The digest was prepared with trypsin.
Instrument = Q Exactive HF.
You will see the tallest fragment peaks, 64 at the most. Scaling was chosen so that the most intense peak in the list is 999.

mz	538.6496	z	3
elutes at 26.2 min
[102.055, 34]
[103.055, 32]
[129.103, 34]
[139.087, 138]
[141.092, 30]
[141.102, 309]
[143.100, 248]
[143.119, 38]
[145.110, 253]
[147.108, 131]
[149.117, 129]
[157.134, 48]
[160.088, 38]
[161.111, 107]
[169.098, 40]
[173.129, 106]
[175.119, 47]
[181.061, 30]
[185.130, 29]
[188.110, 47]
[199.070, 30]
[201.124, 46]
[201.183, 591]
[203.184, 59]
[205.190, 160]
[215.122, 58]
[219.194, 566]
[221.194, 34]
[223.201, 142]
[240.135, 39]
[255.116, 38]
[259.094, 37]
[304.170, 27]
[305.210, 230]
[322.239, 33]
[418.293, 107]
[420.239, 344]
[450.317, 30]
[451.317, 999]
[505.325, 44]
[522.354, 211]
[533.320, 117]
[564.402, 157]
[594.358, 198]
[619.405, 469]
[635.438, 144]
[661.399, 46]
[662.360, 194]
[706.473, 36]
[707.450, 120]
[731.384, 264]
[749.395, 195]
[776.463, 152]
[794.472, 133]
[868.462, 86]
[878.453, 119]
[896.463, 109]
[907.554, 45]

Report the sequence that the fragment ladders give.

Taking the precursor at m/z 538.6496 with its charge of 3+, we get a neutral mass of 1612.927 Da.

y-ion series, C-terminus onward, starting at 19.018 (water plus a proton):
y1 451.317: +432.299 = K(+304.21)
y2 522.354: +71.037 = A
y3 619.405: +97.051 = P
From the last y ion up to MH+: 994.53 = a stretch of undetermined residues

Start at 1.007 (a proton) and follow the b series from the N-terminus:
b1 420.239: +419.232 = D with the terminal +304.21
b2 533.320: +113.081 = L/I
b3 662.360: +129.040 = E
b4 749.395: +87.035 = S
b5 896.463: +147.068 = F

Joining the ladders at b 896.463 and y 619.405: 99.07 = V

Matched to (itraq8)-DIESFVPAK(itraq8), 1612.929 Da calc. The mass differences alone cannot distinguish L from I.

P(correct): 0.99
Peaks accounted for:
- 451.317: y1
- 619.405: y3
- 420.239: b1
- 731.384: b4-H2O
- 305.210: tag ion
- 522.354: y2
- 749.395: b4
- 662.360: b3
- 878.453: b5-H2O
- 533.320: b2
- 896.463: b5
- 868.462: a5
- 505.325: a2
- 102.055: imm(E)